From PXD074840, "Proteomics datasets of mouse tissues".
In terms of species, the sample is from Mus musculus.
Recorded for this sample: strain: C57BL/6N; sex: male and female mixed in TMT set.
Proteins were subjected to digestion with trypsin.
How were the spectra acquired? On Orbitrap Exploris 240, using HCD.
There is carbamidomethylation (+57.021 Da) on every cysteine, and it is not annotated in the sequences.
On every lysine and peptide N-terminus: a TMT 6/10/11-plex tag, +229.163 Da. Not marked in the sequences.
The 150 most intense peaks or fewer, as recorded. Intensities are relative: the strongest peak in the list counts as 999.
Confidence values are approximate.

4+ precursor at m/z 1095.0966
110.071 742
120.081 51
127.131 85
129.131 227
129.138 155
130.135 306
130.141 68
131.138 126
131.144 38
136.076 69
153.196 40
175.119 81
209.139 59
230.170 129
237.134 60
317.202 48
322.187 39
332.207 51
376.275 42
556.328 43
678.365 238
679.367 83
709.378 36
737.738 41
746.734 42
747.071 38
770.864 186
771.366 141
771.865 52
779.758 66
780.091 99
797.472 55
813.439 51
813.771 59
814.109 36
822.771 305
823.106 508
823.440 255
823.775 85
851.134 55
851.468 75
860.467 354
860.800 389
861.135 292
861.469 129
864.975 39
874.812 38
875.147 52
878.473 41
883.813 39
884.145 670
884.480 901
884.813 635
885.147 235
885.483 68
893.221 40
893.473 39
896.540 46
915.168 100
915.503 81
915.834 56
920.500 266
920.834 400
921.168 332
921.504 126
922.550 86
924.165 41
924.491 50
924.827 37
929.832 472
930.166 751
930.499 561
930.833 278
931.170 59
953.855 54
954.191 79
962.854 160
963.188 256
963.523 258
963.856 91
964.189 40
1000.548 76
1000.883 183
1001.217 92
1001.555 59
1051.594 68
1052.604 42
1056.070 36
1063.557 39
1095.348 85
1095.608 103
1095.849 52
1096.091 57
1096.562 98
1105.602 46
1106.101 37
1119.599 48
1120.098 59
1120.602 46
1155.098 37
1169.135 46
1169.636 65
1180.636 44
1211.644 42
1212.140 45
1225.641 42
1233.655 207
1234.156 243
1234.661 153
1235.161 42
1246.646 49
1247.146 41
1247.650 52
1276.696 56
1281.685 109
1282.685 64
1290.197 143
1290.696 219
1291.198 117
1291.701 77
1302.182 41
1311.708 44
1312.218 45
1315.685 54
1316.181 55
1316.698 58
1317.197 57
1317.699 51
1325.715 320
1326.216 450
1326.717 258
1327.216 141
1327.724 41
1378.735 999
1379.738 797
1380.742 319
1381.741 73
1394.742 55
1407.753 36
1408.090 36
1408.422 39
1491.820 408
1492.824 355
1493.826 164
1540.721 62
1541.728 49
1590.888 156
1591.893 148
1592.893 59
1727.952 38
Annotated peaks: 175.119 = y1; 322.187 = y2; 922.550 = y7; 1051.594 = y8; 1180.636 = y9; 1281.685 = y10; 1378.735 = y11; 1491.820 = y12; 1590.888 = y13; 1727.952 = y14; 317.202 = b1; 678.365 = b4; 1540.721 = b11; 770.864 = b11++; 1119.599 = b16++; 746.734 = b16+++; 1169.135 = b17++; 779.758 = b17+++; 1233.655 = b18++; 822.771 = b18+++; 1290.197 = b19++; 860.467 = b19+++; 1325.715 = b20++; 884.145 = b20+++; 929.832 = b21+++; 962.854 = b22+++; 1000.548 = b23+++; 1316.698 = b20-H2O++; 209.139 = internal-HV-CO; 237.134 = internal-HV; 110.071 = immonium H; 120.081 = immonium F; 136.076 = immonium Y; 230.170 = whole tag; 127.131 = reporter; 129.131 = reporter; 129.138 = reporter; 130.135 = reporter; 130.141 = reporter; 131.138 = reporter; 131.144 = reporter; 679.367 = b4 iso1; 747.071 = b16+++ iso1; 771.366 = b11++ iso1; 771.865 = b11++ iso2; 780.091 = b17+++ iso1; 823.106 = b18+++ iso1; 823.440 = b18+++ iso2; 823.775 = b18+++ iso3; 860.800 = b19+++ iso1; 861.135 = b19+++ iso2; 861.469 = b19+++ iso3; 884.480 = b20+++ iso1; 884.813 = b20+++ iso2; 885.147 = b20+++ iso3; 930.166 = b21+++ iso1; 930.499 = b21+++ iso2; 930.833 = b21+++ iso3; 963.188 = b22+++ iso1; 963.523 = b22+++ iso2; 963.856 = b22+++ iso3; 1000.883 = b23+++ iso1; 1001.217 = b23+++ iso2; 1001.555 = b23+++ iso3; 1052.604 = y8 iso1; 1120.098 = b16++ iso1; 1120.602 = b16++ iso2; 1169.636 = b17++ iso1; 1234.156 = b18++ iso1; 1234.661 = b18++ iso2; 1235.161 = b18++ iso3; 1282.685 = y10 iso1; 1290.696 = b19++ iso1; 1291.198 = b19++ iso2; 1291.701 = b19++ iso3; 1317.197 = b20-H2O++ iso1; 1317.699 = b20-H2O++ iso2; 1326.216 = b20++ iso1; 1326.717 = b20++ iso2; 1327.216 = b20++ iso3; 1379.738 = y11 iso1; 1380.742 = y11 iso2; 1381.741 = y11 iso3; 1492.824 = y12 iso1; 1493.826 = y12 iso2; 1541.728 = b11 iso1; 1591.893 = y13 iso1; 1592.893 = y13 iso2
Rank 1: SFVDQYGQRDDGKIGIVELAHVLPTEENFLLLFR
ID confidence: 99%
PTMs: only the fixed ones
Molecular formula: C195[13C]8H316N48[15N]2O57
Monoisotopic mass: 4376.3575 Da
Neutral mass: 4376.357 Da